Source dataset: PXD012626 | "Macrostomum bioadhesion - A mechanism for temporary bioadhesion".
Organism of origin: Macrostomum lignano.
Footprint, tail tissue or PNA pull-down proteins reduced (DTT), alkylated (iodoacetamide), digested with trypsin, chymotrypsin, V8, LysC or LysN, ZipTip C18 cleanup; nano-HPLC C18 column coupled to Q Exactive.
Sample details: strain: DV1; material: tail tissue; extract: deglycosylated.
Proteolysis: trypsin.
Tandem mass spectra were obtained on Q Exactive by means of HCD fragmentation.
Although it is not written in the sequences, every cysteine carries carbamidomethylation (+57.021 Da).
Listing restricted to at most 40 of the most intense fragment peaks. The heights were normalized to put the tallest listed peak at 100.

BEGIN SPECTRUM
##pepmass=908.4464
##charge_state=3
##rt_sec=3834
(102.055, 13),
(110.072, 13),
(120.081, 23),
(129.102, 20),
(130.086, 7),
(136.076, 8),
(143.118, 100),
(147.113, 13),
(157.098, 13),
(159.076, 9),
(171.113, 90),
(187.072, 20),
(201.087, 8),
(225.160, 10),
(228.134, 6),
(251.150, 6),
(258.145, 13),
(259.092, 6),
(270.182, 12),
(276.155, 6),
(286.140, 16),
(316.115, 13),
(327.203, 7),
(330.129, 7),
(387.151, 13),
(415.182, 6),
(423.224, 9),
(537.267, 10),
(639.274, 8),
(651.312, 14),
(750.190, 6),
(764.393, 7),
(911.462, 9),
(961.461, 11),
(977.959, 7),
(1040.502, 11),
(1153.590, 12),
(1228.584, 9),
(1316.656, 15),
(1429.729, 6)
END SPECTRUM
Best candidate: AVVGEEALSADDHLYLEFLNNFEK
Confidence in the match: firm
Molecular formula: C123H183N29O41; Calculated monoisotopic mass: 2722.3126 Da; Error: +1.7 ppm; Explained intensity: 93%; Bond coverage: 15 of 23; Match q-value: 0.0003
Fragment annotation: 143.12 = a2, 171.11 = b2, 120.08 = imm. F, 129.10 = y1-H2O, 187.07 = int. GE, 286.14 = int. VGE, 1316.66 = y10, 651.31 = y5, 147.11 = y1, 258.15 = y2-H2O, 387.15 = int. GEEA, 316.12 = int. GEE, 102.06 = imm. E, 157.10 = int. VG, 110.07 = imm. H, 270.18 = b3, 1153.59 = y9, 1040.50 = y8, 537.27 = y4, 423.22 = y3, 159.08 = int. SA, 911.46 = y7, 136.08 = imm. Y, 201.09 = int. EA, 130.09 = y1-NH3, 330.13 = int. EEA, 764.39 = y6, 327.20 = b4, 977.96 = y16(2+), 276.16 = y2, 259.09 = int. EE, 251.15 = int. HL, 228.13 = int. LN, 1429.73 = y11, 415.18 = int. VGEE